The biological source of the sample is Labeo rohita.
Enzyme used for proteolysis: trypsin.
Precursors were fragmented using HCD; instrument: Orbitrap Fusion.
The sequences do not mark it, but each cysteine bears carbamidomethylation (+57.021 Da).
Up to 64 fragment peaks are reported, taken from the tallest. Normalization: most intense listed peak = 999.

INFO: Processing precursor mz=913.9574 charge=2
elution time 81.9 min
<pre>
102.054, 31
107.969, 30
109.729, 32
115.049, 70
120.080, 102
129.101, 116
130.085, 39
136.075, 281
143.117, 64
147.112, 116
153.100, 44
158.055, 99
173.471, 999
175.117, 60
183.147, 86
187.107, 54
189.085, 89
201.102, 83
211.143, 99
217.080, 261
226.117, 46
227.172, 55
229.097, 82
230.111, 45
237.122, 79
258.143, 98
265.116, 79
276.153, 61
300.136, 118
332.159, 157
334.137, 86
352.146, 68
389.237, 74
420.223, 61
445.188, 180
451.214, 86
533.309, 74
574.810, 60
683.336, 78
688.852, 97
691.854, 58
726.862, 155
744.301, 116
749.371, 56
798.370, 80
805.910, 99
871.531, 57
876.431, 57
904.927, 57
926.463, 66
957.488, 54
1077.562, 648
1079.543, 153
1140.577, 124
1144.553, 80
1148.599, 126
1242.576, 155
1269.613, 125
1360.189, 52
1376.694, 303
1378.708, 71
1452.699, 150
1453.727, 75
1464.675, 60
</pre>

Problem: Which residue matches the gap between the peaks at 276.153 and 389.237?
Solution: The spacing of 113.084 matches leucine or isoleucine (L/I), whose residue mass is 113.084.

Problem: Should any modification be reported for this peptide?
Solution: No, nothing to report.

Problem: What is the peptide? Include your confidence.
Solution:
  SEIDLETIKDMYLEK (99%)

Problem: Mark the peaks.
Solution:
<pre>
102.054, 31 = Imm-E
107.969, 30 = unassigned
109.729, 32 = unassigned
115.049, 70 = unassigned
120.080, 102 = unassigned
129.101, 116 = y1-H2O
130.085, 39 = y1-NH3
136.075, 281 = Imm-Y
143.117, 64 = unassigned
147.112, 116 = y1
153.100, 44 = unassigned
158.055, 99 = unassigned
173.471, 999 = unassigned
175.117, 60 = unassigned
183.147, 86 = unassigned
187.107, 54 = unassigned
189.085, 89 = a2
201.102, 83 = unassigned
211.143, 99 = unassigned
217.080, 261 = b2
226.117, 46 = unassigned
227.172, 55 = unassigned
229.097, 82 = unassigned
230.111, 45 = unassigned
237.122, 79 = unassigned
258.143, 98 = y2-H2O
265.116, 79 = unassigned
276.153, 61 = y2
300.136, 118 = unassigned
332.159, 157 = unassigned
334.137, 86 = unassigned
352.146, 68 = unassigned
389.237, 74 = y3
420.223, 61 = unassigned
445.188, 180 = b4
451.214, 86 = unassigned
533.309, 74 = unassigned
574.810, 60 = unassigned
683.336, 78 = y5
688.852, 97 = unassigned
691.854, 58 = y11++
726.862, 155 = unassigned
744.301, 116 = unassigned
749.371, 56 = y12++
798.370, 80 = y6
805.910, 99 = y13++
871.531, 57 = unassigned
876.431, 57 = unassigned
904.927, 57 = precursor-H2O++
926.463, 66 = y7
957.488, 54 = unassigned
1077.562, 648 = unassigned
1079.543, 153 = unassigned
1140.577, 124 = y9
1144.553, 80 = b10
1148.599, 126 = unassigned
1242.576, 155 = unassigned
1269.613, 125 = y10
1360.189, 52 = unassigned
1376.694, 303 = unassigned
1378.708, 71 = unassigned
1452.699, 150 = unassigned
1453.727, 75 = unassigned
1464.675, 60 = unassigned
</pre>

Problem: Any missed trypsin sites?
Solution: Cleavage was missed after K9, for a total of 1.